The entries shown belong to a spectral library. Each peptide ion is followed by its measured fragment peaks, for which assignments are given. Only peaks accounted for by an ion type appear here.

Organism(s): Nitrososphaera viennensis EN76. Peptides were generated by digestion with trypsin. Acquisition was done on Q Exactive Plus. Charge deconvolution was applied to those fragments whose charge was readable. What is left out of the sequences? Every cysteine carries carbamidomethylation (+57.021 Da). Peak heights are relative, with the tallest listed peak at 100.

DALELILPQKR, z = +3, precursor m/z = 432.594
159.077 74 a2
175.119 12 y1
187.071 34 b2
199.181 23 int. LI-CO
215.139 40 int. LE-CO
227.176 18 int. LI
243.134 55 int. LE
264.666 10 y4^2
300.155 4 b3
303.214 2 y2
321.209 6 y5^2
338.209 4 int. LEL-H2O
356.218 21 int. LEL
434.291 3 y7^2
498.817 3 y8^2
511.296 2 y4-NH3
528.326 100 y4
624.380 2 y5-NH3
641.408 55 y5
754.494 24 y6
867.568 13 y7
Assignment confidence: confident